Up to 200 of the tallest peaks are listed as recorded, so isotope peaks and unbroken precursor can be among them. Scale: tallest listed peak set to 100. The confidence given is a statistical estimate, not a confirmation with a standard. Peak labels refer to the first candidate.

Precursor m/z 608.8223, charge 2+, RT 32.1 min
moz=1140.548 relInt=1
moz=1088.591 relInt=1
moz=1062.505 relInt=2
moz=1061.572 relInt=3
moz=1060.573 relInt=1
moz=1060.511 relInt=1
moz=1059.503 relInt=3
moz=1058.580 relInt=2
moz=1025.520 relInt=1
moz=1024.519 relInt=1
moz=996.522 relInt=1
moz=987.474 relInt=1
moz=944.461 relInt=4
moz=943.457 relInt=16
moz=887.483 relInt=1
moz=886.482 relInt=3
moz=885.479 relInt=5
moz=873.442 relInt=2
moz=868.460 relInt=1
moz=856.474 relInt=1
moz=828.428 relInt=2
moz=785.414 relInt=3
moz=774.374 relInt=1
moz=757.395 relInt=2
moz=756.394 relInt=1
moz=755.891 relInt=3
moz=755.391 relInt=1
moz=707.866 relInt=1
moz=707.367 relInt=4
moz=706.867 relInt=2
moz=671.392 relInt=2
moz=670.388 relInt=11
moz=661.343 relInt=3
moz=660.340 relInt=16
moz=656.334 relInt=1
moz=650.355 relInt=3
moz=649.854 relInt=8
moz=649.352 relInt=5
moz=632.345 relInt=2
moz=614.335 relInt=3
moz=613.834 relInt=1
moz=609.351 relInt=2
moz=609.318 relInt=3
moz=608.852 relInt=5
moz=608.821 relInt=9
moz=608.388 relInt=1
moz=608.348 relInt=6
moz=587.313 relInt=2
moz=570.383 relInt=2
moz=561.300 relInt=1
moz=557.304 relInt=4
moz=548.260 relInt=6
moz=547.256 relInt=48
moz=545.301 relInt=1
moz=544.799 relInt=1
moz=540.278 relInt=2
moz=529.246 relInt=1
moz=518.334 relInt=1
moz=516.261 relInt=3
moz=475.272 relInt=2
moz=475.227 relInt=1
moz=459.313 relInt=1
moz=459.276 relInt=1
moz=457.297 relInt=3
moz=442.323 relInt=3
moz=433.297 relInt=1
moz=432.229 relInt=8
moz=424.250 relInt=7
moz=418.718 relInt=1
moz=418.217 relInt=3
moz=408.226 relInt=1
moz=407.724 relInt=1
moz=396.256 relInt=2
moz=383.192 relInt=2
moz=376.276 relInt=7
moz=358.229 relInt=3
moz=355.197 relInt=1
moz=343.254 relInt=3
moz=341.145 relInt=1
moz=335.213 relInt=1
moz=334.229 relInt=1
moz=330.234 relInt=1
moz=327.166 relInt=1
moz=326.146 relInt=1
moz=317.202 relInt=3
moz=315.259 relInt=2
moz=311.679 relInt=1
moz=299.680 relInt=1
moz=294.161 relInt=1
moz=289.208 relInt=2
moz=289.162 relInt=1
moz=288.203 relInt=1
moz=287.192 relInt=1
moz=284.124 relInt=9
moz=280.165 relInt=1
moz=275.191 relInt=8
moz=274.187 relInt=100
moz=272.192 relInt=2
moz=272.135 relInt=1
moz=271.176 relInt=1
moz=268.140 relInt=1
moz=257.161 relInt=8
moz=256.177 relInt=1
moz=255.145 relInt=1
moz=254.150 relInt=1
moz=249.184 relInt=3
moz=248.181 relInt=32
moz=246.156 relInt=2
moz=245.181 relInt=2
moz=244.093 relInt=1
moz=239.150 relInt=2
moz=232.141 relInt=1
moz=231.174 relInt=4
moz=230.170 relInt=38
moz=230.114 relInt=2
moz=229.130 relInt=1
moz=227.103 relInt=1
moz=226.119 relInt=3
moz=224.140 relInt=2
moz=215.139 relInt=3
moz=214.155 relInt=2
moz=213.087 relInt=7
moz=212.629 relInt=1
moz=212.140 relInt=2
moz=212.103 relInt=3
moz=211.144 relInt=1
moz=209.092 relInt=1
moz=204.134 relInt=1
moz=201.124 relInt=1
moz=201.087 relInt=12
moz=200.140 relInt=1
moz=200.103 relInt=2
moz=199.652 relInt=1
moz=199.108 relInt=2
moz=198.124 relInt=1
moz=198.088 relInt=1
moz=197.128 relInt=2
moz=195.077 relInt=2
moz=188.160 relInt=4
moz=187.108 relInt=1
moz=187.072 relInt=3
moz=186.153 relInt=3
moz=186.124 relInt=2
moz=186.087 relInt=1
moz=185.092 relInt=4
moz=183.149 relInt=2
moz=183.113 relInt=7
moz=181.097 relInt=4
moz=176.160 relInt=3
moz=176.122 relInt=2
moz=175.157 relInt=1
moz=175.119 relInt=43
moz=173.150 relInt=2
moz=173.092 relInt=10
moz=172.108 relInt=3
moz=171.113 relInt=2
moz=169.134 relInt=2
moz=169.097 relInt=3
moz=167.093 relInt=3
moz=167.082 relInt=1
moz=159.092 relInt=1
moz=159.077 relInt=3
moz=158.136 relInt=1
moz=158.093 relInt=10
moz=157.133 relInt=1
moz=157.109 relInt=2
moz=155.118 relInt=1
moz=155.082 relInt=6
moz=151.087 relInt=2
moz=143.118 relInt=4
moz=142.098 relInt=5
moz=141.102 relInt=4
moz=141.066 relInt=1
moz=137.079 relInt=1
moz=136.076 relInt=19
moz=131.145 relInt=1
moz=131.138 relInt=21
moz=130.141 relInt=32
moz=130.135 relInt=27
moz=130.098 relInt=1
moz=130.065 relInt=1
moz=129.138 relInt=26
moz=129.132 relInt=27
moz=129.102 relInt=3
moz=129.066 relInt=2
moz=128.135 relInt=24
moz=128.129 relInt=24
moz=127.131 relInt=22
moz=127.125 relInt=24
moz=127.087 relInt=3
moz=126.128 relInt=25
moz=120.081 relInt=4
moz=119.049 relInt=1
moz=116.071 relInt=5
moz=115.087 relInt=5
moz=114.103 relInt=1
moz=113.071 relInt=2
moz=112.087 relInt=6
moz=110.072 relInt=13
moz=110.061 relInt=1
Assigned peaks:
- y1 +R, 175.119
- y2 +V, 274.187
- y5 +PAD, 557.304
- y6 +I, 670.388
- y7 +D, 785.414
- b1 +[TMT6plex]-S, 317.202
- b2 +D, 432.229
- b3 +D, 547.256
- b4 +I, 660.340
- b5 +P, 757.395
- b6 +A, 828.428
- b7 +D, 943.457
- y1-H2O, 157.109
- y1-NH3, 158.093
- y2-H2O, 256.177
- y2-NH3, 257.161
- y5-NH3, 540.278
- b3-H2O, 529.246
- b8-H2O, 1024.519
- a1, 289.208
- a4, 632.345
- parent++, 608.821
- PA-CO internal, 141.102
- AD-CO internal, 159.077
- PA internal, 169.097
- IP-CO internal, 183.149
- AD internal, 187.072
- IP internal, 211.144
- PAD internal, 284.124
- PADV internal, 383.192
- immonium R-NH3, 112.087
- intact tag, 230.170
- reporter ion, 126.128
- reporter ion, 127.125
- reporter ion, 127.131
- reporter ion, 128.129
- reporter ion, 128.135
- reporter ion, 129.132
- reporter ion, 129.138
- reporter ion, 130.135
- reporter ion, 130.141
- reporter ion, 131.138
- reporter ion, 131.145
- y1 M+1, 176.122
- intact tag M+1, 231.174
- y2 M+1, 275.191
- b3 M+1, 548.260
- parent++ M+1, 609.318
- b4 M+1, 661.343
- y6 M+1, 671.392
- b7 M+1, 944.461
- b8-H2O M+1, 1025.520
Sequences that fit: {"[TMT6plex]-SDDIPADVR": "99%"}
Calculated mass: 1215.6298 Da; Matched intensity: 62%; Bonds covered: 8 of 8; From protein: Sulfate adenylyltransferase (sat, Q31RJ2); Residues: 232-240; Species: Synechococcus elongatus

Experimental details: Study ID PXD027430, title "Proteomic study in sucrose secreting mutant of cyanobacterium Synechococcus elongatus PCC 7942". Species sampled: Synechococcus elongatus PCC 7942 = FACHB-805. The sample: strain: PCC 7942. The enzyme used for digestion was trypsin. Spectra from Q Exactive HF.